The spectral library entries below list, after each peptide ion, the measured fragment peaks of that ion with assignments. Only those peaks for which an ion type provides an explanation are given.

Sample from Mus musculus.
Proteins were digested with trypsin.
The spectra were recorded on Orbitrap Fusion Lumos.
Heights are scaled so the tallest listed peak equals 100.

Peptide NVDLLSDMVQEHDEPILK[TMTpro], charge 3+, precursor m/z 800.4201
-----
(110.071,28.98) imm H
(186.123,97.41) a2
(197.092,17.31) b2-NH3
(201.123,17.15) int. LS
(214.118,64.70) b2
(215.102,5.63) int. VD
(228.134,7.70) int. VQ
(229.118,16.97) int. DL
(247.074,4.42) int. DM
(249.098,4.08) int. EH-H2O
(253.093,14.04) int. HD
(267.108,4.79) int. EH
(305.214,18.71) whole tag
(312.118,16.78) b3-NH3
(316.150,9.64) int. LSD
(329.145,70.12) b3
(334.106,14.70) int. SDM
(342.202,8.68) int. DLL
(364.125,15.65) int. EHD-H2O
(382.135,15.33) int. EHD
(433.175,7.32) int. SDMV
(442.229,11.47) b4
(451.319,100.00) y1
(511.178,4.57) int. EHDE
(564.403,64.75) y2
(677.487,19.48) y3
(774.539,74.22) y4
(885.570,11.48) y5-H2O
(903.581,13.17) y5
(1018.607,21.55) y6
(1155.665,21.61) y7
(1394.747,4.28) y9-H2O
-----
Confidence: 99%

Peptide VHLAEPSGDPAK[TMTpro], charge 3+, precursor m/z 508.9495
-----
(110.071,23.85) imm H
(209.139,5.79) a2
(237.134,59.72) b2
(305.214,45.69) whole tag
(322.187,4.17) int. HLA
(350.218,43.60) b3
(357.140,17.75) int. PSGD
(421.255,15.33) b4
(451.230,10.20) int. HLAE
(451.320,100.00) y1
(505.330,4.32) y2-NH3
(522.304,7.25) a5
(522.357,78.66) y2
(550.298,31.68) b5
(619.409,44.35) y3
(906.426,4.43) b9
-----
Confidence: 99%

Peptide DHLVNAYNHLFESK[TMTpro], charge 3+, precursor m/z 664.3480
-----
(110.071,51.71) imm H
(120.080,4.70) imm F
(136.075,10.45) imm Y
(158.092,2.87) int. NA-CO
(186.087,3.07) int. NA
(214.118,3.25) int. VN
(223.155,5.55) int. HL-CO
(224.114,2.68) int. NH-CO
(225.098,15.72) a2
(235.082,13.24) b2-H2O
(251.150,9.19) int. HL
(252.109,4.82) int. NH
(253.093,100.00) b2
(285.155,3.76) int. VNA
(305.214,19.38) whole tag
(327.202,3.48) int. LVN
(348.166,9.89) b3-H2O
(349.150,4.60) int. NAY
(366.177,36.82) b3
(451.319,26.22) y1
(465.245,7.41) b4
(538.351,19.49) y2
(579.288,4.39) b5
(649.383,3.62) y3-H2O
(650.324,13.75) b6
(667.393,13.49) y3
(795.377,2.68) b7-H2O
(813.392,5.62) b7
(814.461,27.22) y4
(910.406,2.82) b8-NH3
(927.428,9.06) b8
(927.544,7.93) y5
(1064.603,2.78) y6
-----
Confidence: 99%

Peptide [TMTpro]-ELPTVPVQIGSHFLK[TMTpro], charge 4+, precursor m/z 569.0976
-----
(110.071,100.00) imm H
(120.080,19.48) imm F
(305.214,26.68) whole tag
(406.261,6.82) a1
(434.256,6.23) b1
(451.319,97.15) y1
(547.340,23.89) b2
(564.403,21.14) y2
(711.471,35.98) y3
(848.530,11.46) y4
-----
Confidence: 90%

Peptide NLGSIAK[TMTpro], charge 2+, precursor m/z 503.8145
-----
(145.061,1.89) int. GS
(171.113,2.65) int. LG
(173.128,6.59) int. SI-CO
(183.113,24.40) int. SI-H2O
(185.128,1.15) int. IA
(200.139,100.00) a2
(201.123,1.97) int. SI
(211.108,23.00) b2-NH3
(228.134,57.81) b2
(240.134,14.79) int. LGS-H2O
(258.145,4.84) int. LGS
(267.145,2.55) b3-H2O
(268.129,13.37) b3-NH3
(285.156,11.52) b3
(305.214,9.34) whole tag
(354.177,11.36) b4-H2O
(355.161,2.72) b4-NH3
(372.188,3.87) b4
(451.320,49.56) y1
(522.357,78.42) y2
(635.441,13.40) y3
(722.473,6.82) y4
(761.484,2.65) y5-H2O
(779.494,16.14) y5
-----
Confidence: 98%

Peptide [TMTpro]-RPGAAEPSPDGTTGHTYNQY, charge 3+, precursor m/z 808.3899
-----
(110.071,84.96) imm H
(136.075,14.54) imm Y
(167.092,16.15) int. GH-CO
(185.092,8.37) int. PS
(195.087,12.94) int. GH
(239.113,10.03) int. HT
(243.108,7.21) int. NQ
(270.108,6.23) int. PDG
(278.124,7.28) int. TGH-H2O
(292.129,14.34) y2-H2O
(293.112,8.67) y2-NH3
(296.135,9.31) int. TGH
(305.214,8.16) whole tag
(461.315,12.19) b1
(669.398,13.34) b4-NH3
(740.436,9.29) b5-NH3
(858.510,46.80) a6
(869.476,17.19) b6-NH3
(886.505,78.76) b6
(983.557,12.72) b7
(1042.594,37.26) a8
(1052.577,15.11) b8-H2O
(1070.589,70.80) b8
(1282.669,98.58) b10
(1339.689,36.45) b11
(1412.742,19.19) a12
(1422.728,18.85) b12-H2O
(1440.738,27.29) b12
(1513.789,7.58) a13
(1523.774,21.24) b13-H2O
(1541.785,26.56) b13
(1570.810,13.50) a14
(1580.795,29.81) b14-H2O
(1598.806,100.00) b14
(1707.870,52.10) a15
(1735.867,23.21) b15
(1808.918,14.58) a16
(1818.903,44.63) b16-H2O
(1836.913,23.47) b16
(2097.005,8.12) b18-NH3
-----
Confidence: 99%